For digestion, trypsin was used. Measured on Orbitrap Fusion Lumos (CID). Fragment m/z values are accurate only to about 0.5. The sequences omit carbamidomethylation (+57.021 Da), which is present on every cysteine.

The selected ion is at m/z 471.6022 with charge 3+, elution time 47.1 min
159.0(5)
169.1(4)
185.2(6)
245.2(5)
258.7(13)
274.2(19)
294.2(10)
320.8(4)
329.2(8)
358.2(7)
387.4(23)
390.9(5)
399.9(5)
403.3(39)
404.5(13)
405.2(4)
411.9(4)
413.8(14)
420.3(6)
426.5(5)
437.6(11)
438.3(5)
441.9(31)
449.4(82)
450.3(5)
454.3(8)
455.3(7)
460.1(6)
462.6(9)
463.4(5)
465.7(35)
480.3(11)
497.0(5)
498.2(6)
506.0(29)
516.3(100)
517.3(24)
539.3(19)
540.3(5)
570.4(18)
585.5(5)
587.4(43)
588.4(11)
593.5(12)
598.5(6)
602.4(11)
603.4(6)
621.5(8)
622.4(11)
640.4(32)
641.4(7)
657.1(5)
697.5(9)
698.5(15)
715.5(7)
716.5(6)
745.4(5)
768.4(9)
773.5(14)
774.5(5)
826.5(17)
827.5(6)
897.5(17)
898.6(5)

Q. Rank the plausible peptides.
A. {"KAEPLTWAIEVR": "99%"}

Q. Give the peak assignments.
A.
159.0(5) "n/a"
169.1(4) "n/a"
185.2(6) "n/a"
245.2(5) "n/a"
258.7(13) "y4++"
274.2(19) "y2+"
294.2(10) "y5++"
320.8(4) "b6++"
329.2(8) "b3+"
358.2(7) "n/a"
387.4(23) "y6++"
390.9(5) "n/a"
399.9(5) "n/a"
403.3(39) "y3+"
404.5(13) "n/a"
405.2(4) "n/a"
411.9(4) "n/a"
413.8(14) "b7++"
420.3(6) "n/a"
426.5(5) "n/a"
437.6(11) "y7++"
438.3(5) "n/a"
441.9(31) "n/a"
449.4(82) "b8++"
450.3(5) "n/a"
454.3(8) "n/a"
455.3(7) "n/a"
460.1(6) "n/a"
462.6(9) "n/a"
463.4(5) "n/a"
465.7(35) "precursor-H2O+++"
480.3(11) "n/a"
497.0(5) "n/a"
498.2(6) "n/a"
506.0(29) "b9++"
516.3(100) "y4+"
517.3(24) "y4+ iso1"
539.3(19) "b5+"
540.3(5) "b5+ iso1"
570.4(18) "b10++ or y5-NH3+"
585.5(5) "n/a"
587.4(43) "y5+"
588.4(11) "y5+ iso1"
593.5(12) "n/a"
598.5(6) "n/a"
602.4(11) "n/a"
603.4(6) "n/a"
621.5(8) "n/a"
622.4(11) "b6-H2O+"
640.4(32) "b6+"
641.4(7) "b6+ iso1"
657.1(5) "n/a"
697.5(9) "n/a"
698.5(15) "n/a"
715.5(7) "n/a"
716.5(6) "n/a"
745.4(5) "n/a"
768.4(9) "n/a"
773.5(14) "y6+"
774.5(5) "y6+ iso1"
826.5(17) "b7+"
827.5(6) "b7+ iso1"
897.5(17) "b8+"
898.6(5) "b8+ iso1"

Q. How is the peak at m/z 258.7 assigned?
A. m/z 258.7 is assigned as y4++, that is, the last 4 residues (IEVR), charge 2+.

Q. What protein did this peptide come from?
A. Uncharacterized protein (H641_04331, U1GJM9), residues 303 to 314 (other genes whose proteins hold it: 1).

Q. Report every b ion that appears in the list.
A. b3, b5, b6, b7, b8 and b9.

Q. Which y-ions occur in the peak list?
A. y2, y3, y4, y5, y6 and y7.